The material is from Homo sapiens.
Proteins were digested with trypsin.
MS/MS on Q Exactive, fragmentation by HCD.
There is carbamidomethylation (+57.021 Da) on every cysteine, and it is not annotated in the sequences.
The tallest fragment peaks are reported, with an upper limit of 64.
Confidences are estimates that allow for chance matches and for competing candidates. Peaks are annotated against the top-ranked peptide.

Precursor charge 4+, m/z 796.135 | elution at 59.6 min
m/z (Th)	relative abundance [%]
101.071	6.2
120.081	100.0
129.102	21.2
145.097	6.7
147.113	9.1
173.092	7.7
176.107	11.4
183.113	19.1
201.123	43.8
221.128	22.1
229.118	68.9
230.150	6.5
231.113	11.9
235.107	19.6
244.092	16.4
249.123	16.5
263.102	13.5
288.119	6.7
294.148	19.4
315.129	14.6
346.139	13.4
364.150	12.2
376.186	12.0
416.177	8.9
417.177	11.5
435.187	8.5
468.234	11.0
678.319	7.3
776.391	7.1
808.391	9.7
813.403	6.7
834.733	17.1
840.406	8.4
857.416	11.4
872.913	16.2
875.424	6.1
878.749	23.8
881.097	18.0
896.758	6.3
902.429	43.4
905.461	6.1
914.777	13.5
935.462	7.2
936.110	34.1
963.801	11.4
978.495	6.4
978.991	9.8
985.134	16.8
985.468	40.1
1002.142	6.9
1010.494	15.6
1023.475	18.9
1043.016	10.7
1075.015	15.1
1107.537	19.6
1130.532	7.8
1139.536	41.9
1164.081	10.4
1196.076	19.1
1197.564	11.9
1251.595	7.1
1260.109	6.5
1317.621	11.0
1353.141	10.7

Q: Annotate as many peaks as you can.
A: 147.113 is y1 +K | 294.148 is y2 +M(ox) | 935.462 is y8 | 468.234 is y8^2+ | 1197.564 is y10 +FD | 808.391 is y14^2+ | 872.913 is y15^2+ +E | 1010.494 is y17^2+ +FK | 1075.015 is y18^2+ +E | 1139.536 is y19^2+ +E | 1196.076 is y20^2+ +I | 1260.109 is y21^2+ +Q | 840.406 is y21^3+ | 1317.621 is y22^2+ +D | 878.749 is y22^3+ | 1353.141 is y23^2+ +A | 902.429 is y23^3+ | 936.110 is y24^3+ +T | 985.134 is y25^3+ +F | 1023.475 is y26^3+ +D | 229.118 is b2 +ID | 376.186 is b3 +F | 129.102 is y1-H2O | 230.150 is y2-CH4SO | 776.391 is y14-CH4SO^2+ | 978.495 is y17-CH4SO^2+ | 1043.016 is y18-CH4SO^2+ | 1107.537 is y19-CH4SO^2+ | 1130.532 is y19-H2O^2+ | 1164.081 is y20-CH4SO^2+ | 1251.595 is y21-NH3^2+ | 201.123 is a2 | 145.097 is internal TA-CO | 173.092 is internal TA | 221.128 is internal FT-CO | 231.113 is internal FT-H2O | 235.107 is internal FS | 244.092 is internal DQ | 249.123 is internal FT | 263.102 is internal DF | 288.119 is internal TAD | 315.129 is internal ADQ | 346.139 is internal DFT-H2O | 364.150 is internal DFT | 416.177 is internal TADQ | 435.187 is internal DFTA | 101.071 is Q immonium | 120.081 is F immonium | 978.991 is y17-CH4SO^2+ iso1 | 985.468 is y25^3+ iso1

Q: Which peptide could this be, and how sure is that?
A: IDFTADQIEEFKEAFSLFDRTPTGEM(ox)K
Probability correct: 99%

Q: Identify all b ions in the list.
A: b2 and b3.

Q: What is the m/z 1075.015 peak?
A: The ion y18^2+ gives the peak at m/z 1075.015; it corresponds to the last 18 residues (EFKEAFSLFDRTPTGEMK), charge 2+.